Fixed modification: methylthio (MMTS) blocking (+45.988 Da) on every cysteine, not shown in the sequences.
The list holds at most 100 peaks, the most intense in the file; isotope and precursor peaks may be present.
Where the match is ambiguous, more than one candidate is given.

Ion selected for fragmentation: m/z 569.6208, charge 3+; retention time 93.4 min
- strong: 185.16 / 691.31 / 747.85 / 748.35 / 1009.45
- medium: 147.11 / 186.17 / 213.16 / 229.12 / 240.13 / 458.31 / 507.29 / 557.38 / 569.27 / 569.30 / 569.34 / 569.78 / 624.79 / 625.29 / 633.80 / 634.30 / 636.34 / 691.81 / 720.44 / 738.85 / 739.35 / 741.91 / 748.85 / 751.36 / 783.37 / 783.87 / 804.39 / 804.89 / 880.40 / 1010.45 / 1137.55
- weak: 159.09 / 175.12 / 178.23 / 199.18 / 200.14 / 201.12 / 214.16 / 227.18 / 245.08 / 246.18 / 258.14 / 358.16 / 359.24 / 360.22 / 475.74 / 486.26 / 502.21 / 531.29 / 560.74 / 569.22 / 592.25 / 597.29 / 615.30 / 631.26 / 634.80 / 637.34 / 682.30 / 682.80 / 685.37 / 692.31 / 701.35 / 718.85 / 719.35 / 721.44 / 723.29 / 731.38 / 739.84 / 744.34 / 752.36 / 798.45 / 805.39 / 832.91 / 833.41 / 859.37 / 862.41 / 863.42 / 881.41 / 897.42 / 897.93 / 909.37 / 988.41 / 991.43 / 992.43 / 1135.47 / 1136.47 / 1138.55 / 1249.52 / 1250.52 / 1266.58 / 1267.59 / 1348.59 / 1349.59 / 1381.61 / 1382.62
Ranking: {"VILDEKEEDEFNVK": 0.99}
Mods: none
Error: -0.3 ppm
Matched intensity: 78%
Measured neutral mass: 1705.841 Da
Residues the ladder does not order: none
Annotation: y1 (147.11) | a2 (185.16) | a2 isotope (186.17) | int. IL-CO (199.18) | int. LD-CO (201.12) | b2 (213.16) | b2 isotope (214.16) | int. IL (227.18) | int. LD (229.12) | int. EK-H2O (240.13) | int. DE (245.08) | y2 (246.18) | int. EK (258.14) | int. LDE (358.16) | y3 (360.22) | int. LDEK (486.26) | int. DEKE (502.21) | y4 (507.29) | y10-H2O++ (624.79) | y10-H2O++ isotope (625.29) | y10++ (633.80) | y10++ isotope (634.30) | y10++ 2nd isotope (634.80) | y5 (636.34) | y5 isotope (637.34) | y11-H2O++ (682.30) | y11-NH3++ (682.80) | y11++ (691.31) | y11++ isotope (691.81) | y11++ 2nd isotope (692.31) | y12-H2O++ (738.85) | y12-NH3++ (739.35) | y12-NH3++ isotope (739.84) | y12++ (747.85) | y12++ isotope (748.35) | y12++ 2nd isotope (748.85) | y6 (751.36) | y6 isotope (752.36) | y13++ (804.39) | y13++ isotope (804.89) | y13++ 2nd isotope (805.39) | y7 (880.40) | y7 isotope (881.41) | y8-H2O (991.43) | y8-H2O isotope (992.43) | y8 (1009.45) | y8 isotope (1010.45) | y9 (1137.55) | y9 isotope (1138.55) | y10 (1266.58) | y10 isotope (1267.59) | y11 (1381.61) | y11 isotope (1382.62)

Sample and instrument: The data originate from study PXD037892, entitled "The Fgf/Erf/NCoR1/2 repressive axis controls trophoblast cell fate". The sample was prepared from Mus musculus. Sample conditions: strain: TSGFP trophoblast stem cell line; material: trophoblast stem cells; genotype: Tbl1x-3xFlag overexpression; treatment: PD0325901; dose: 3 µM; extract: anti-FLAG co-immunoprecipitation of nuclear extract, on-bead digest; method: Orbitrap Fusion Lumos. Digestion of the proteins employed trypsin. Fragment ions were generated by HCD.